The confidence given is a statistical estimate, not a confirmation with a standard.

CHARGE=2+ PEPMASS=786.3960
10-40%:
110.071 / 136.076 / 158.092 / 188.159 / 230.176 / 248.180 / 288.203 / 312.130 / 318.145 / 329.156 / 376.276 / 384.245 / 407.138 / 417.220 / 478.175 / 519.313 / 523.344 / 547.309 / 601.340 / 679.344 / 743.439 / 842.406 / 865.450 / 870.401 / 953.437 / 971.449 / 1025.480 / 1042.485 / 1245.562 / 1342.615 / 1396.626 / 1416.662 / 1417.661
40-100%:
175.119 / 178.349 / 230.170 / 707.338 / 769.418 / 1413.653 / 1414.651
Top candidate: [+229.1629]-PGYC[+57.0215]YTALANGR [99%]
Mods: a TMT 6/10/11-plex tag on the N-terminus and carbamidomethylation on C4 | Theoretical neutral mass: 1570.7765 Da | Intensity explained: 53% | Backbone bonds with an ion: 9 of 11 | Taxon: Mus musculus | Precursor neutral mass: 1570.777 Da | Order not fixed by the main ion series: A9-G11
Annotated peaks: 136.08 [Y immonium], 158.09 [y1-17], 175.12 [y1], 230.17 [cleaved tag], 329.16 [y3-17], 384.25 [b2], 417.22 [y4], 519.31 [a3], 547.31 [b3], 601.34 [y6], 679.34 [a4], 707.34 [b4], 842.41 [a5], 865.45 [y8], 870.40 [b5], 953.44 [b6-18], 971.45 [b6], 1025.48 [y9], 1042.49 [b7], 1245.56 [y11]

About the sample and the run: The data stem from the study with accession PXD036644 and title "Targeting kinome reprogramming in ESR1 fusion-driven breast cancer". The study covers Homo sapiens and Mus musculus. Proteolytic enzyme: trypsin. Setup: LTQ Orbitrap, HCD.